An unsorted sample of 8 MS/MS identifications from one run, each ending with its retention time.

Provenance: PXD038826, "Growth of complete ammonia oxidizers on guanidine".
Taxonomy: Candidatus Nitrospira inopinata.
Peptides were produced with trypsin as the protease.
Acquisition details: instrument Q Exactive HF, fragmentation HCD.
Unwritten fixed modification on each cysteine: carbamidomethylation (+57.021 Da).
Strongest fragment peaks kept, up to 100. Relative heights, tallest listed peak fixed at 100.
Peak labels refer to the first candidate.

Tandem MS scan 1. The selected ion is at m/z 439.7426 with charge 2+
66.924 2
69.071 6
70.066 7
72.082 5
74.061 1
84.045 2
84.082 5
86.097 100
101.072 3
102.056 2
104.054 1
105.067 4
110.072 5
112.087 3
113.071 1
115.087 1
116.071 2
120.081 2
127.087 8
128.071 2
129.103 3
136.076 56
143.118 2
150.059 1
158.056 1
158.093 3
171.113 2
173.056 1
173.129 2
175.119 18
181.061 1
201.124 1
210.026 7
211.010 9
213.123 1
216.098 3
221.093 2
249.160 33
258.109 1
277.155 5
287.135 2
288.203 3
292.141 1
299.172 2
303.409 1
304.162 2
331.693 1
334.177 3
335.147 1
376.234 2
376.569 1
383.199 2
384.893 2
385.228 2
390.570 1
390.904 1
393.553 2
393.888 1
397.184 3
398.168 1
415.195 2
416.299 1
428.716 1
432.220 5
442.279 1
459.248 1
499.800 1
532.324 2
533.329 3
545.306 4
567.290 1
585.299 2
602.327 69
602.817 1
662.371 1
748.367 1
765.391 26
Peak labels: 175.12 = y1 +R; 304.16 = y2 +E; 432.22 = y3 +Q; 545.31 = y4 +L; 602.33 = y5 +G; 765.39 = y6 +Y; 383.20 = y6++; 277.16 = b2 +IY; 334.18 = b3 +G; 158.09 = y1-NH3; 287.14 = y2-NH3; 415.20 = y3-NH3; 585.30 = y5-NH3; 748.37 = y6-NH3; 249.16 = a2; 143.12 = internal GL-CO; 171.11 = internal GL; 221.09 = internal YG; 258.11 = internal QE; 299.17 = internal GLQ; 84.05 = immonium E-H2O; 86.10 = immonium L/I; 101.07 = immonium Q; 102.06 = immonium E; 112.09 = immonium R-NH3; 136.08 = immonium Y
Suggested sequence: IYGLQER [99%]
tR = 21.0 min

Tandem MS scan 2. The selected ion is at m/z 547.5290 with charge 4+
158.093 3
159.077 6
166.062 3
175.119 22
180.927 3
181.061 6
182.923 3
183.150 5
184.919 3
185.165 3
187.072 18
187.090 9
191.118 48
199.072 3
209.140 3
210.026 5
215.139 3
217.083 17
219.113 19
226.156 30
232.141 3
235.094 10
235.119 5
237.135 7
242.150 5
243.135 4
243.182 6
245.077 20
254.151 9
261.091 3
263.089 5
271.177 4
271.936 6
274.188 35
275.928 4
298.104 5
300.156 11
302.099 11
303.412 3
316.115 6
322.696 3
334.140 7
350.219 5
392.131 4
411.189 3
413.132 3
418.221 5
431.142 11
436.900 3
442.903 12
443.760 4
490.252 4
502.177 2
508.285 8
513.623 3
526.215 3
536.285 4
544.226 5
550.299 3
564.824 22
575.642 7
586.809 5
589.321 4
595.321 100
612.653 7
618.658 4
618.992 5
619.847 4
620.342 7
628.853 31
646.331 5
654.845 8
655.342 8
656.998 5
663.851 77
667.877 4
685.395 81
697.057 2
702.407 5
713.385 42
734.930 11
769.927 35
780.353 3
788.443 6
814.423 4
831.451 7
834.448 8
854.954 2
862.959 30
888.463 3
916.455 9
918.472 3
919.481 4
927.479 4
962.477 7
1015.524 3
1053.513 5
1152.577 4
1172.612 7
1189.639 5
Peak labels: 175.12 = y1 +R; 274.19 = y2 +V; 550.30 = y4 +FE; 418.22 = y6++ +ER; 490.25 = y8++ +SG; 1189.64 = y10 +PL; 595.32 = y10++; 663.85 = y11++ +H; 442.90 = y11+++; 713.39 = y12++ +V; 769.93 = y13++ +L; 513.62 = y13+++; 834.45 = y14++ +E; 862.96 = y15++ +G; 575.64 = y15+++; 927.48 = y16++ +E; 618.66 = y16+++; 657.00 = y17+++ +D; 219.11 = b2 +FA; 334.14 = b3 +D; 158.09 = y1-NH3; 962.48 = y8-NH3; 1172.61 = y10-NH3; 586.81 = y10-NH3++; 654.85 = y11-H2O++; 655.34 = y11-NH3++; 918.47 = y16-H2O++; 191.12 = a2; 159.08 = internal AD-CO; 187.07 = internal AD; 209.14 = internal VH-CO; 215.14 = internal EL-CO; 217.08 = internal DE-CO; 235.12 = internal HP; 237.14 = internal VH; 243.14 = internal EL; 245.08 = internal DE; 298.10 = internal ADE-H2O; 300.16 = internal GEL; 302.10 = internal DEG; 316.12 = internal ADE; 350.22 = internal LVH; 431.14 = internal DEGE; 618.99 = y16+++ isotope
Suggested sequence: FADEGELVHPLSGERFEVR [99%]
tR = 37.9 min

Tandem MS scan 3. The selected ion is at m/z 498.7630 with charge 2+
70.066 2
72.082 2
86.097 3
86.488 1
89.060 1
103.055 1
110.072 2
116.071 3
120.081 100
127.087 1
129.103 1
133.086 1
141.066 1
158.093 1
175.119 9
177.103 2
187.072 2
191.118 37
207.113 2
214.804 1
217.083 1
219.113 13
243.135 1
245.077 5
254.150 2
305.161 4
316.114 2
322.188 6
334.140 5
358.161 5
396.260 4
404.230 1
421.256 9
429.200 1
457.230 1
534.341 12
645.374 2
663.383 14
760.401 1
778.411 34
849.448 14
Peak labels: 175.12 = y1 +R; 322.19 = y2 +F; 421.26 = y3 +V; 534.34 = y4 +L; 663.38 = y5 +E; 778.41 = y6 +D; 849.45 = y7 +A; 219.11 = b2 +FA; 334.14 = b3 +D; 158.09 = y1-NH3; 305.16 = y2-NH3; 404.23 = y3-NH3; 645.37 = y5-H2O; 760.40 = y6-H2O; 191.12 = a2; 187.07 = internal AD; 217.08 = internal DE-CO; 243.14 = internal EL; 245.08 = internal DE; 316.11 = internal ADE; 358.16 = internal DEL; 429.20 = internal ADEL; 457.23 = internal DELV; 72.08 = immonium V; 86.10 = immonium L/I; 120.08 = immonium F
Suggested sequence: FADELVFR [99%]
tR = 40.1 min

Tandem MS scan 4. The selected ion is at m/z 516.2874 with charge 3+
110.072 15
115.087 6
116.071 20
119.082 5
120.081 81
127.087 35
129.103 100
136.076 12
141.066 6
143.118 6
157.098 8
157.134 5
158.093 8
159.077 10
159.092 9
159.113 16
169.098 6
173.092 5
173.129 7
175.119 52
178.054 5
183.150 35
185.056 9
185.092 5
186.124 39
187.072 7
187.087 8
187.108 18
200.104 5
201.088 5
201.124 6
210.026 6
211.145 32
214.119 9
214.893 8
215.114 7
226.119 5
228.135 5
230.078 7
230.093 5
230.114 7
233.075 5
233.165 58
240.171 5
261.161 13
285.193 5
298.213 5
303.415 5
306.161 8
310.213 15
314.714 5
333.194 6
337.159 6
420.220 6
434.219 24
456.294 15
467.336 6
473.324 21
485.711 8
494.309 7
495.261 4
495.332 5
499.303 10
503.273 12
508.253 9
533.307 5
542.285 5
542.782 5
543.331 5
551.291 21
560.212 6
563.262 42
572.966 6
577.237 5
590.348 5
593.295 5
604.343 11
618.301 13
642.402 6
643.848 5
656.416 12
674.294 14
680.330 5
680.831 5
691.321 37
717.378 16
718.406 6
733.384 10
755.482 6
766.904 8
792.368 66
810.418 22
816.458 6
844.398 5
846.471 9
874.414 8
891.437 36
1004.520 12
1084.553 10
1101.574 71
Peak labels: 175.12 = y1 +R; 306.16 = y2 +M; 434.22 = y3 +Q; 563.26 = y4 +E; 691.32 = y5 +Q; 792.37 = y6 +T; 891.44 = y7 +V; 1004.52 = y8 +I; 1101.57 = y9 +P; 551.29 = y9++; 643.85 = y11++ +GK; 717.38 = y12++ +F; 261.16 = b2 +LF; 543.33 = b5 +GKP; 656.42 = b6 +I; 755.48 = b7 +V; 158.09 = y1-NH3; 674.29 = y5-NH3; 337.16 = y5-H2O++; 874.41 = y7-NH3; 1084.55 = y9-NH3; 542.29 = y9-H2O++; 542.78 = y9-NH3++; 233.17 = a2; 173.13 = internal VT-CO; 183.15 = internal PI-CO; 186.12 = internal GK; 201.12 = internal VT; 211.15 = internal PI; 230.11 = internal TQ; 310.21 = internal PIV; 333.19 = internal FGK; 120.08 = immonium F
Suggested sequence: LFGKPIVTQEQMR [99%]
tR = 26.2 min

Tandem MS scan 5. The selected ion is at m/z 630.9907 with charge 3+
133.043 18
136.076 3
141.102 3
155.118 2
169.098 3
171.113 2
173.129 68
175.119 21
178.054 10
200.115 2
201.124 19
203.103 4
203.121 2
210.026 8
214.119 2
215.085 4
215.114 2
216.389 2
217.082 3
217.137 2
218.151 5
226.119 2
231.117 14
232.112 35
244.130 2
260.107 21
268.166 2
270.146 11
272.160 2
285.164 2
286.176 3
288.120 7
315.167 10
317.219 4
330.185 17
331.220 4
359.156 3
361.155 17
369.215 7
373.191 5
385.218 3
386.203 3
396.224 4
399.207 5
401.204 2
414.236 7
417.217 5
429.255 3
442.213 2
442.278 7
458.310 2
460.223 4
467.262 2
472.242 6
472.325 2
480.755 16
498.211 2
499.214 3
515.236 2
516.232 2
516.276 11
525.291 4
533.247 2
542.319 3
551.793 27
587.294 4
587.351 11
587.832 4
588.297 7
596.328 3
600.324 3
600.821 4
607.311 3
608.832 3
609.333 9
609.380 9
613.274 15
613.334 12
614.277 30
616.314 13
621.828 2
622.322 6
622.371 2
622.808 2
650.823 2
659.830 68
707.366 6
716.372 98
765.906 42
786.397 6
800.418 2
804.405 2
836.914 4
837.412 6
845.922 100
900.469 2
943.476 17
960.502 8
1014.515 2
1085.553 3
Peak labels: 175.12 = y1 +R; 331.22 = y2 +R; 542.32 = y4 +PN; 960.50 = y8; 480.76 = y8++; 516.28 = y9++ +A; 551.79 = y10++ +A; 616.31 = y11++ +E; 659.83 = y12++ +S; 716.37 = y13++ +L; 765.91 = y14++ +V; 845.92 = y15++ +C; 201.12 = b2 +TV; 361.16 = b3 +C; 460.22 = b4 +V; 525.29 = y4-NH3; 596.33 = y5-NH3; 943.48 = y8-NH3; 472.24 = y8-NH3++; 1014.52 = y9-NH3; 1085.55 = y10-NH3; 607.31 = y11-H2O++; 650.82 = y12-H2O++; 707.37 = y13-H2O++; 836.91 = y15-H2O++; 837.41 = y15-NH3++; 442.21 = b4-H2O; 173.13 = a2; 141.10 = internal AP-CO; 169.10 = internal AP; 217.08 = internal SE; 232.11 = internal VC-CO; 260.11 = internal VC; 288.12 = internal SEA; 359.16 = internal SEAA; 373.19 = internal CVL; 401.20 = internal LSEA; 133.04 = immonium C(cam); 136.08 = immonium Y
Suggested sequence: TVCVLSEAAPSYAPNRR [99%]
tR = 27.4 min

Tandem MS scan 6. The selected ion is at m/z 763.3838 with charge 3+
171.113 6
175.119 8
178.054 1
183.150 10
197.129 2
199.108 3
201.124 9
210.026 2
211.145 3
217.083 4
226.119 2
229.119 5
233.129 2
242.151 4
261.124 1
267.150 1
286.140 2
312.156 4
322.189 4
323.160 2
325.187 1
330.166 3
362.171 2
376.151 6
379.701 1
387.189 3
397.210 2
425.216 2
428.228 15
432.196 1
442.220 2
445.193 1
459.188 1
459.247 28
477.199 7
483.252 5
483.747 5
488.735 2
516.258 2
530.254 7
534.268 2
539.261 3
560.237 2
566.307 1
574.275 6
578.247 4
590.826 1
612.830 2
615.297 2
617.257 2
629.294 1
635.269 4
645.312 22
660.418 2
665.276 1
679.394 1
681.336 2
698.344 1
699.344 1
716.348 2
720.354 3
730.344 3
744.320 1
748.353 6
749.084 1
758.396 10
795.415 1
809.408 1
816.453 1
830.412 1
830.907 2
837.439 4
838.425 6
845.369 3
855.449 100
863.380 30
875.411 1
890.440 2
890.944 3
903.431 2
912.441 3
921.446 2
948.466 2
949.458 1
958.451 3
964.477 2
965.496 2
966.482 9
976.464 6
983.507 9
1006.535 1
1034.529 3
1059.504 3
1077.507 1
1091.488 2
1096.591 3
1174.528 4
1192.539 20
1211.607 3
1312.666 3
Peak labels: 175.12 = y1 +R; 322.19 = y2 +F; 459.25 = y3 +H; 574.28 = y4 +D; 645.31 = y5 +A; 323.16 = y5++; 758.40 = y6 +I; 379.70 = y6++; 855.45 = y7 +P; 428.23 = y7++; 983.51 = y8 +Q; 1096.59 = y9 +L; 1312.67 = y11 +TD; 199.11 = b2 +TP; 362.17 = b3 +Y; 477.20 = b4 +D; 578.25 = b5 +T; 635.27 = b6 +G; 748.35 = b7 +L; 863.38 = b8 +D; 976.46 = b9 +L; 1077.51 = b10 +T; 1192.54 = b11 +D; 442.22 = y3-NH3; 837.44 = y7-H2O; 838.43 = y7-NH3; 965.50 = y8-H2O; 966.48 = y8-NH3; 483.25 = y8-H2O++; 483.75 = y8-NH3++; 459.19 = b4-H2O; 560.24 = b5-H2O; 617.26 = b6-H2O; 730.34 = b7-H2O; 845.37 = b8-H2O; 958.45 = b9-H2O; 1059.50 = b10-H2O; 1174.53 = b11-H2O; 171.11 = a2; 720.35 = a7; 948.47 = a9; 183.15 = internal PI-CO; 201.12 = internal LD-CO; 211.15 = internal PI; 217.08 = internal DT; 226.12 = internal QP; 229.12 = internal LD; 233.13 = internal PY-CO; 242.15 = internal LQ; 261.12 = internal PY; 286.14 = internal GLD; 312.16 = internal DLT-H2O; 330.17 = internal DLT; 376.15 = internal PYD; 387.19 = internal DTGL; 397.21 = internal PIAD; 445.19 = internal DLTD; 534.27 = internal PIADH; 681.34 = internal PIADHF
Suggested sequence: TPYDTGLDLTDLQPIADHFR [95%]
tR = 59.0 min

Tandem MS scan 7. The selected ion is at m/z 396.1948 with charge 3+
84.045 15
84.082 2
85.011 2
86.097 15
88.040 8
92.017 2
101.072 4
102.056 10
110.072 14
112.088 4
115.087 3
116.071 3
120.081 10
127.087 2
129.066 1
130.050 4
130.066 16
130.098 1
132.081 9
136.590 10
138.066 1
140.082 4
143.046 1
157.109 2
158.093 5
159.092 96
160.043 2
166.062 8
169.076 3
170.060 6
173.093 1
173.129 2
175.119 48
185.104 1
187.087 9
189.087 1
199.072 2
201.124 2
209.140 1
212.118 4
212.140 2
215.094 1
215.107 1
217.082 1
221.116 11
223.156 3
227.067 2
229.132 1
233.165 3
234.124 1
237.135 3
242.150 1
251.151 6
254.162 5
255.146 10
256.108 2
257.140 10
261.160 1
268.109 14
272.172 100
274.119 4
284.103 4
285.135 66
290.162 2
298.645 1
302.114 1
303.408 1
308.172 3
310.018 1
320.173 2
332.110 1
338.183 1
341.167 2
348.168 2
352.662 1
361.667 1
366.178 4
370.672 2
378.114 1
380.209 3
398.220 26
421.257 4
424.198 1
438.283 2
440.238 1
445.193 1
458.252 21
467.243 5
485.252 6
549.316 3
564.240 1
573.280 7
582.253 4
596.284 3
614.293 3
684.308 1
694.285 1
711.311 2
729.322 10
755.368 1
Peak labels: 175.12 = y1 +R; 272.17 = y2 +P; 136.59 = y2++; 458.25 = y3 +W; 573.28 = y4 +D; 285.14 = b2 +FH; 398.22 = b3 +L; 485.25 = b4 +S; 614.29 = b5 +E; 729.32 = b6 +D; 157.11 = y1-H2O; 158.09 = y1-NH3; 254.16 = y2-H2O; 255.15 = y2-NH3; 440.24 = y3-H2O; 221.12 = y3-NH3++; 684.31 = y5-H2O; 380.21 = b3-H2O; 467.24 = b4-H2O; 234.12 = b4-H2O++; 596.28 = b5-H2O; 298.65 = b5-H2O++; 711.31 = b6-H2O; 257.14 = a2; 173.13 = internal LS-CO; 189.09 = internal SE-CO; 199.07 = internal SE-H2O; 201.12 = internal LS; 217.08 = internal SE; 223.16 = internal HL-CO; 251.15 = internal HL; 274.12 = internal DW-CO; 302.11 = internal DW; 320.17 = internal HLS-H2O; 332.11 = internal SED; 338.18 = internal HLS; 445.19 = internal LSED; 84.05 = immonium E-H2O; 86.10 = immonium L/I; 88.04 = immonium D; 102.06 = immonium E; 110.07 = immonium H; 112.09 = immonium R-NH3; 120.08 = immonium F; 159.09 = immonium W
Suggested sequence: FHLSEDWPR [99%]
tR = 31.5 min

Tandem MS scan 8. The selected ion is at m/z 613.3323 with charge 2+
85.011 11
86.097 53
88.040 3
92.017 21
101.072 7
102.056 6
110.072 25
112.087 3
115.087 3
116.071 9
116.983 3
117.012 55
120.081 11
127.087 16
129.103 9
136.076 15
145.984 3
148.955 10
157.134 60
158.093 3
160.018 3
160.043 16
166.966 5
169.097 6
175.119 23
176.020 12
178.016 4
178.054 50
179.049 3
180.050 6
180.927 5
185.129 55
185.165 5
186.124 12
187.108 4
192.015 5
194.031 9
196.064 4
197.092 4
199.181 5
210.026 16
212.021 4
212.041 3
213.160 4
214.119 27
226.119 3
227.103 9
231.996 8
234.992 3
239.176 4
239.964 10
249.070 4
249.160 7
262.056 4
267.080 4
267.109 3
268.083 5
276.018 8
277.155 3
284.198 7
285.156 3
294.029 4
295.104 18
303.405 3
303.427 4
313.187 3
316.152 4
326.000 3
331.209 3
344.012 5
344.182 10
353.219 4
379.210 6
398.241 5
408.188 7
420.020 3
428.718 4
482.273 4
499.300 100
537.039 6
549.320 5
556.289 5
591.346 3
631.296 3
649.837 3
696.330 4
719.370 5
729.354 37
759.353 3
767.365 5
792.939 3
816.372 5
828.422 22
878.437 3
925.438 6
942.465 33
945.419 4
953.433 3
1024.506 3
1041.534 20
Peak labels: 175.12 = y1 +R; 331.21 = y3 +GV; 499.30 = y5 +PA; 729.35 = y7 +DD; 828.42 = y8 +V; 942.47 = y9 +N; 1041.53 = y10 +V; 185.13 = b2 +AI; 284.20 = b3 +V; 398.24 = b4 +N; 158.09 = y1-NH3; 482.27 = y5-NH3; 925.44 = y9-NH3; 1024.51 = y10-NH3; 157.13 = a2; 169.10 = internal PA; 185.17 = internal IV-CO; 186.12 = internal VN-CO; 213.16 = internal IV; 214.12 = internal VN; 226.12 = internal PAG; 313.19 = internal VNV; 86.10 = immonium L/I; 88.04 = immonium D; 112.09 = immonium R-NH3
Suggested sequence: AIVNVDDPAGVR [99%]
tR = 29.0 min